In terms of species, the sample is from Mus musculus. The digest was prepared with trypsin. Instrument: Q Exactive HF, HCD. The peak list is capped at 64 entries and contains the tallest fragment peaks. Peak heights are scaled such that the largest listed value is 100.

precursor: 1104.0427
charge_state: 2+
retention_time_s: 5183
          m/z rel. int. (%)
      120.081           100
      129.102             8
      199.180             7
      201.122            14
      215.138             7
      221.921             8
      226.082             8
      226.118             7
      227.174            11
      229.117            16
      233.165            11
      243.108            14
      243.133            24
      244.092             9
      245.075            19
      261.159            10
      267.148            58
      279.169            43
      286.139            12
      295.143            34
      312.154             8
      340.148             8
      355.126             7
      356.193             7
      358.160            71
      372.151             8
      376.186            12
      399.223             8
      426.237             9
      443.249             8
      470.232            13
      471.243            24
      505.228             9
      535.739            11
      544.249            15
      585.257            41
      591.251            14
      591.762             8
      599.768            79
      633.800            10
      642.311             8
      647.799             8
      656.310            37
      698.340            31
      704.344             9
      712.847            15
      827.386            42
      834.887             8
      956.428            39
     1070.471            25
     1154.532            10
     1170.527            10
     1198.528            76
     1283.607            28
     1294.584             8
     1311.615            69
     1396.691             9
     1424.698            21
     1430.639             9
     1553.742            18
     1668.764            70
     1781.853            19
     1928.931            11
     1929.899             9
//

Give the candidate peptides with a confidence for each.
RSPEDLEENQILEDIFFI [99%]

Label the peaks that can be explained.
mz,ion
120.08,immonium F
199.18,int IL-CO
201.12,int DL-CO
215.14,int LE-CO
226.08,int EN-H2O
227.17,int IL
229.12,int DL
243.11,int NQ
243.13,int LE
244.09,int EN
245.08,int ED
261.16,y2-H2O
267.15,int FF-CO
279.17,y2
295.14,int FF
340.15,int EDL-H2O
356.19,int NQI
358.16,int EDL
372.15,int ENQ
376.19,int DIF
426.24,y3
470.23,b4
471.24,int ILED
505.23,int EDIF
535.74,b9 2+
585.26,b5
591.25,b10-NH3 2+
599.77,b10 2+
647.80,b11-NH3 2+
656.31,b11 2+
698.34,b6
704.34,b12-NH3 2+
712.85,b12 2+
827.39,b7
834.89,b14 2+
956.43,b8
1070.47,b9
1170.53,a10
1198.53,b10
1294.58,b11-NH3
1311.62,b11
1424.70,b12
1553.74,b13
1668.76,b14
1781.85,b15
1928.93,b16